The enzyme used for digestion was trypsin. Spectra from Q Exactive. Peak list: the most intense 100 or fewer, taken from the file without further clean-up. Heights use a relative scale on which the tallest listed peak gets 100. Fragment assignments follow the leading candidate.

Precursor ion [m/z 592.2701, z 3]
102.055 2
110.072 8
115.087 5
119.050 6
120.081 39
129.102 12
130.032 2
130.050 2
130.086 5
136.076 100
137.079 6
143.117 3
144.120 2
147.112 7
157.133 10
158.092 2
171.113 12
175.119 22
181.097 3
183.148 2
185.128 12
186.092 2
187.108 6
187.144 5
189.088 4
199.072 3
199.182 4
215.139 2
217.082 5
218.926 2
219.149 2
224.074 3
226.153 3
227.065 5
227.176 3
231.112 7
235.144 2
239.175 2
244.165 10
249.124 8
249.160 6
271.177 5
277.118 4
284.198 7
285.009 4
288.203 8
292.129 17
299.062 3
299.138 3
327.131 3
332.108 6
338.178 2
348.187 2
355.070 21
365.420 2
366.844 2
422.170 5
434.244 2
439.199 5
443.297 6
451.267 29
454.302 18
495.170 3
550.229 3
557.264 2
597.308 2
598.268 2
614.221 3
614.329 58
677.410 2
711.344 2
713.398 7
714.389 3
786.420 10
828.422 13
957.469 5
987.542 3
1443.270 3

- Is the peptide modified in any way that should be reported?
  None to report.

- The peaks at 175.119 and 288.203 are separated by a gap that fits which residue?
  The match is leucine or isoleucine (L/I): gap 113.084, residue mass 113.084.

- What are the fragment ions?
  175.12 y1+; 288.20 y2+; 451.27 y3+; 614.33 y4+; 713.40 y5+; 828.42 y6+; 957.47 y7+; 277.12 b2+; 158.09 y1-NH3+; 271.18 y2-NH3+; 434.24 y3-NH3+; 597.31 y4-NH3+; 422.17 b3-H2O+; 550.23 b4-H2O+; 102.06 a1+; 249.12 a2+; 189.09 int. SE-CO; 199.07 int. SE-H2O; 217.08 int. SE; 292.13 int. YQ; 299.14 int. YY-CO; 327.13 int. YY; 332.11 int. SED; 439.20 int. FYQ; 495.17 int. YSED; 120.08 imm F; 136.08 imm Y; 137.08 imm Y 13C

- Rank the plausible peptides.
  EFYQYSEDVYYIR (prob. 0.99)

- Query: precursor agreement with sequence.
  Expected m/z 592.2701; deviation -0.1 ppm.